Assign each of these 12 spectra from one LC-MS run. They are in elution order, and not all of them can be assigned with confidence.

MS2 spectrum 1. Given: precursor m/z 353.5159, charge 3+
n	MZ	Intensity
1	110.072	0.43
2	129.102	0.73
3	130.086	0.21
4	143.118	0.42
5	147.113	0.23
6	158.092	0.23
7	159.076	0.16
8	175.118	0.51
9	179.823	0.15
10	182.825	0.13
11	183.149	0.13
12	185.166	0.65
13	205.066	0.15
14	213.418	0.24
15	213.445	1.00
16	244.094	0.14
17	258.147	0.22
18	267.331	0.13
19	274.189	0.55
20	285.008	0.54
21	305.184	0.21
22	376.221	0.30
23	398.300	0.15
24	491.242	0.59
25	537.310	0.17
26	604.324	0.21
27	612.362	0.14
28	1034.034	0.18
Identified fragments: nothing assigned
Ranked matches: none found

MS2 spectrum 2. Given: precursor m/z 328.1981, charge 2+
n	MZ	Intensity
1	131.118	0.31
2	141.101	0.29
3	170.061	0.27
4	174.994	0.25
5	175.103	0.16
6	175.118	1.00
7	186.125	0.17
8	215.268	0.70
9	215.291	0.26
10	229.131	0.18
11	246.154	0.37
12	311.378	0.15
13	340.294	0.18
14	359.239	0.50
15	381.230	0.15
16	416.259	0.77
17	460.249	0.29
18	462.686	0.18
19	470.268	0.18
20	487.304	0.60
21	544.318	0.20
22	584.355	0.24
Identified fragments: 175.118 is y1, 246.154 is y2, 359.239 is y3, 416.259 is y4, 584.355 is y6, 229.131 is y2-NH3
Ranked matches:
1) AAPGLAR (confidence 80%)
2) APAGLAR (confidence 5%)
Two adjacent residues could be the other way round.

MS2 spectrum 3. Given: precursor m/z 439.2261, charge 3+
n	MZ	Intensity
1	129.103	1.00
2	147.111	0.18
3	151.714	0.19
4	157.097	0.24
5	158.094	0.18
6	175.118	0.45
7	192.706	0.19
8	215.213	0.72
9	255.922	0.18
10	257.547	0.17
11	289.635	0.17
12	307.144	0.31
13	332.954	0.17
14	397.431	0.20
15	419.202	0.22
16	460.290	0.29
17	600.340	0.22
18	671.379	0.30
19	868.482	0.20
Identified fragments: nothing assigned
Ranked matches: unassigned

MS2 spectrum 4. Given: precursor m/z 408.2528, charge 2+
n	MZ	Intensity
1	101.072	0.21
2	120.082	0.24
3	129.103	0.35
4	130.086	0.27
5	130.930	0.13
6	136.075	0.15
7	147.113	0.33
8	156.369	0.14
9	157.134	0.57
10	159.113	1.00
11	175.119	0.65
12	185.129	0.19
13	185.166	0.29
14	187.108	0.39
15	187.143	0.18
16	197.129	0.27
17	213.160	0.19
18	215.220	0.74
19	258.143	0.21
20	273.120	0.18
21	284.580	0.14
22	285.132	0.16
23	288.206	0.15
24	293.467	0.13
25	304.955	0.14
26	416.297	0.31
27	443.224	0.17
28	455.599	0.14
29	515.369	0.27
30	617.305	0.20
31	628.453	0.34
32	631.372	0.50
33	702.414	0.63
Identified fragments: 147.113 is y1, 631.372 is y6, 702.414 is y7, 185.129 is b2, 129.103 is y1-H2O, 130.086 is y1-NH3, 157.134 is a2, 273.120 is GSQ internal, 101.072 is immonium Q
Ranked matches:
1) IAGSQVLK (confidence 60%)

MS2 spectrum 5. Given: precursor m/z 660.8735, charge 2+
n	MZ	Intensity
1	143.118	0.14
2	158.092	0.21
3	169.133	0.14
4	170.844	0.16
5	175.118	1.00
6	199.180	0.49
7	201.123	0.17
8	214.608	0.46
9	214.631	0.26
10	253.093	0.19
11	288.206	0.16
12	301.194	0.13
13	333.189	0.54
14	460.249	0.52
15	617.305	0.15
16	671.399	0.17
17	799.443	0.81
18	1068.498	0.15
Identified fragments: nothing assigned
Ranked matches: no reliable match

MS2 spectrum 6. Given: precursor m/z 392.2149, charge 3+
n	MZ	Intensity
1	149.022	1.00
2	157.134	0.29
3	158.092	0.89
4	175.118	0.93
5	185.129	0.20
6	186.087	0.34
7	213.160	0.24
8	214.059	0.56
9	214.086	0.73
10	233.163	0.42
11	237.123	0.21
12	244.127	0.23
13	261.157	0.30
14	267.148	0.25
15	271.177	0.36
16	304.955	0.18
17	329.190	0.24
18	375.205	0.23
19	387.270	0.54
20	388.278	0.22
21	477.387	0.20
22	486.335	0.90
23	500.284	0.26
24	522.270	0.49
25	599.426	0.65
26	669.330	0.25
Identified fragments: nothing assigned
Ranked matches: unidentified

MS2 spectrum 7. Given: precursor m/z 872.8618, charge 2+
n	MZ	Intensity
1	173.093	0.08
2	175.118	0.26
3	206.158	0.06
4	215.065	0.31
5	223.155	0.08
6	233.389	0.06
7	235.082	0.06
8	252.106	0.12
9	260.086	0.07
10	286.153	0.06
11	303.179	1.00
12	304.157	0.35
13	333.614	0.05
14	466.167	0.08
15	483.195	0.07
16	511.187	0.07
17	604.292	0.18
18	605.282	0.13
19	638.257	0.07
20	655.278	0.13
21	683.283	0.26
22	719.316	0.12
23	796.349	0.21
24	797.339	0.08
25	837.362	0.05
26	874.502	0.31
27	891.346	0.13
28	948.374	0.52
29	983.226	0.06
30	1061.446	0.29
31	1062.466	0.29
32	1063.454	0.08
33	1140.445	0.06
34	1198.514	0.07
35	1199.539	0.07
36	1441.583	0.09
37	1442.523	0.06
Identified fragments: nothing assigned
Ranked matches: unknown

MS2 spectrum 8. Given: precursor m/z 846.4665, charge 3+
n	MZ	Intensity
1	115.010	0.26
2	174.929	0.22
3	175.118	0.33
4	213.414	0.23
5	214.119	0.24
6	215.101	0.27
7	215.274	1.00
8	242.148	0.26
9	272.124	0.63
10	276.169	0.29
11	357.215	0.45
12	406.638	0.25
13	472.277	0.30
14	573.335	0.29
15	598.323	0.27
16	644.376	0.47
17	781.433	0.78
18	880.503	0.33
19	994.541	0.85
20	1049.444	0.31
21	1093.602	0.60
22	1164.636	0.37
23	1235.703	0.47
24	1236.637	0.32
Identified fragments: nothing assigned
Ranked matches: unassigned
Part of the spectrum fits: VDGLAAAVNVHATPTVR, charge 2, m/z 845.96; its peaks: 175.118 is y1, 215.101 is b2, 272.124 is b3, 573.335 is y5, 598.323 is b7, 644.376 is y6, 781.433 is y7, 880.503 is y8, 994.541 is y9

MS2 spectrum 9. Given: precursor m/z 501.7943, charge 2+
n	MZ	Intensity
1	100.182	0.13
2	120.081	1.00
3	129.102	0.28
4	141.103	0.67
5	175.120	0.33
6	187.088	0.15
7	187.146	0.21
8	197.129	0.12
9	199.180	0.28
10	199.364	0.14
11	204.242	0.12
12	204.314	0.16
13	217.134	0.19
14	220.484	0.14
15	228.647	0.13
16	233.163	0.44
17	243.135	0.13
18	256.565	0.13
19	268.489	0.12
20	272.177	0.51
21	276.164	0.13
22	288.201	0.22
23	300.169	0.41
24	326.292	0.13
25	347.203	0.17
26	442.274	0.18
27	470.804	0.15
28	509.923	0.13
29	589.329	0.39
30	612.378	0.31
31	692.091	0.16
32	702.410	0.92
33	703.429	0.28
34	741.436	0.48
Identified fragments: nothing assigned
Ranked matches: no confident match

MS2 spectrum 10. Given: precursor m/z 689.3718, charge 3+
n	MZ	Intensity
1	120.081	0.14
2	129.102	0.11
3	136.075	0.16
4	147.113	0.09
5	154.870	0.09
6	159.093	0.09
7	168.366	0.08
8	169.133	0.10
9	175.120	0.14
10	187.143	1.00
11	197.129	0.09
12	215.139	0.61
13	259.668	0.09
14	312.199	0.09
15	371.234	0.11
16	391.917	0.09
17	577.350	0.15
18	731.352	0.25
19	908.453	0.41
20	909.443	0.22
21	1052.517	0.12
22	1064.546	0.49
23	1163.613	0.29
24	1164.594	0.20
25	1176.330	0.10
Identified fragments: nothing assigned
Ranked matches: no reliable match

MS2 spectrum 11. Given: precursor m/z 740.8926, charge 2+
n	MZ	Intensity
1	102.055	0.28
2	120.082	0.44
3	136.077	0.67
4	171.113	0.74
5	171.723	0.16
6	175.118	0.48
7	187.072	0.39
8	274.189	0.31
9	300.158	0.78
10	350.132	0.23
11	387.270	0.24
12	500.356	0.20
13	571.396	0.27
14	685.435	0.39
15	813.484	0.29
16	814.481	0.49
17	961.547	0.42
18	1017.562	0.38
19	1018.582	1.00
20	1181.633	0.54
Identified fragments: nothing assigned
Ranked matches: unknown
Part of the spectrum fits: LGEYGFQNALIVR, charge 2, m/z 740.40; its peaks: 171.113 is b2, 175.118 is y1, 274.189 is y2, 300.158 is b3, 387.270 is y3, 500.356 is y4, 571.396 is y5, 685.435 is y6

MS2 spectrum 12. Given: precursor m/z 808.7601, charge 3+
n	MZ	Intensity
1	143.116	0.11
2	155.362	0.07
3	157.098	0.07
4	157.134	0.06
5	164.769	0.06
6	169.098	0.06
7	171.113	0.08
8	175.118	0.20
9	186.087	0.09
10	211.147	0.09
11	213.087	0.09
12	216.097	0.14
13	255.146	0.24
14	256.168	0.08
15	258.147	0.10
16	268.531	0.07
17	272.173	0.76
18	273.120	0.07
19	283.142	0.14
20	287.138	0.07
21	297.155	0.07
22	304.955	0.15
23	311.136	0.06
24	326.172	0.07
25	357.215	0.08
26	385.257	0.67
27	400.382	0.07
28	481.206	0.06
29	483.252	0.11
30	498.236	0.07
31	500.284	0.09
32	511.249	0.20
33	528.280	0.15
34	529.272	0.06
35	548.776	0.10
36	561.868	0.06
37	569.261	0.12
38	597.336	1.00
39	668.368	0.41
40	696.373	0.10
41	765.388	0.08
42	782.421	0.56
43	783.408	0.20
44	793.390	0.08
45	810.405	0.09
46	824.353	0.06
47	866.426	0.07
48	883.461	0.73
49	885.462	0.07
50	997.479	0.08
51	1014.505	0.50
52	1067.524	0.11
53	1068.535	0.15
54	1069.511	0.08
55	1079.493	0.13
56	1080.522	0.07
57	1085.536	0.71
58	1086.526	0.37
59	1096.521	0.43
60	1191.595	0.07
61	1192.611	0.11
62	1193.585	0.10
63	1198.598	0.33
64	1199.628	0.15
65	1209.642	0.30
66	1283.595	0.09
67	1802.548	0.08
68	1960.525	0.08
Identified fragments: nothing assigned
Ranked matches: not identified

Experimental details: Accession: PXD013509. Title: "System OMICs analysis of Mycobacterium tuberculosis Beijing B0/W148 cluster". Taxonomy: Mycobacterium tuberculosis. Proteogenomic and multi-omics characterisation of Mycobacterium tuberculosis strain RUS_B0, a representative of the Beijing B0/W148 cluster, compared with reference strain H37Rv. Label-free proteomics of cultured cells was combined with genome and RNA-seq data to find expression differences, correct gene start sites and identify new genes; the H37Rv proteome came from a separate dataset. The peptides come from proteins digested with trypsin. Instrument for these spectra: Q Exactive.